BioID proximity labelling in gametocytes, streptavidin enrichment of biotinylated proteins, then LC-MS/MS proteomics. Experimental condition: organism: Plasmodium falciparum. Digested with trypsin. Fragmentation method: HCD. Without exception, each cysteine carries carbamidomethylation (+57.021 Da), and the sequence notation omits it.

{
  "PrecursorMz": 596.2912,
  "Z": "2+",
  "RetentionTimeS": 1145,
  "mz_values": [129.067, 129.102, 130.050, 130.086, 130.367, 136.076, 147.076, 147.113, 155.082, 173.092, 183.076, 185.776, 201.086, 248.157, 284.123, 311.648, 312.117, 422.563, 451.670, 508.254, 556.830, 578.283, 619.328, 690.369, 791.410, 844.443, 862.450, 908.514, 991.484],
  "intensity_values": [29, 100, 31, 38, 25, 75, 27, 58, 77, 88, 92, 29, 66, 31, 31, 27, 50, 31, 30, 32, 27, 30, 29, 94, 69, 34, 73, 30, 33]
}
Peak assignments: 147.11 y1+ +K; 619.33 y5+; 690.37 y6+ +A; 791.41 y7+ +T; 862.45 y8+ +A; 991.48 y9+ +E; 201.09 b2+ +EA; 129.10 y1-H2O+; 130.09 y1-NH3+; 844.44 y8-H2O+; 183.08 b2-H2O+; 312.12 b3-H2O+; 173.09 a2+
Best hit: EAEATATEELK
Conf.: very high, 99%
Modifications: none; Chemical formula: C49H82N12O22; Theoretical neutral mass: 1190.5667 Da; Precursor error: +1.0 ppm; Intensity explained: 59%; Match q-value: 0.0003; Residues whose order the peaks leave open: E1-A2, T7-L10